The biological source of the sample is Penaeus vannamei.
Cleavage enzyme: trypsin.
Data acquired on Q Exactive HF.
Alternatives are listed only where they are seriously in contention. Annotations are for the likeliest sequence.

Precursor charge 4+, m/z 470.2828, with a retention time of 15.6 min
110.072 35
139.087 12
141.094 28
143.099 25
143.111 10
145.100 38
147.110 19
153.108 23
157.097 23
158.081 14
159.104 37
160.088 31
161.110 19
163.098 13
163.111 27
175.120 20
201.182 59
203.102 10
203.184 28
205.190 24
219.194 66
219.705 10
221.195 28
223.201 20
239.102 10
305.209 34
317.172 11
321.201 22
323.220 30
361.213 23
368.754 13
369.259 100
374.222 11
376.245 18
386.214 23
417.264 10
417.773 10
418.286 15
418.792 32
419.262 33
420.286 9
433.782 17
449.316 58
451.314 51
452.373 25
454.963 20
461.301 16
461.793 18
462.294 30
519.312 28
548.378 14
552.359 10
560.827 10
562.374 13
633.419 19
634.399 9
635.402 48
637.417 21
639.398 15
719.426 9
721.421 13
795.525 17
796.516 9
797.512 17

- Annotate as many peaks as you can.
  369.259: b1++
433.782: b2++
451.314: y1
462.294: b3++
519.312: b4++
552.359: y2
560.827: b5-H2O++
639.398: y3

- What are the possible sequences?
  (+304.21)-K(+304.21)EGNTTSTK(+304.21) [almost certain, 99%]

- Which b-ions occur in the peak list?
  b1, b2, b3 and b4.

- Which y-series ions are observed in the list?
  y1, y2 and y3.

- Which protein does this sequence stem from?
  SHSP domain-containing protein (C7M84_019848, A0A3R7NMZ6), residues 306 to 314.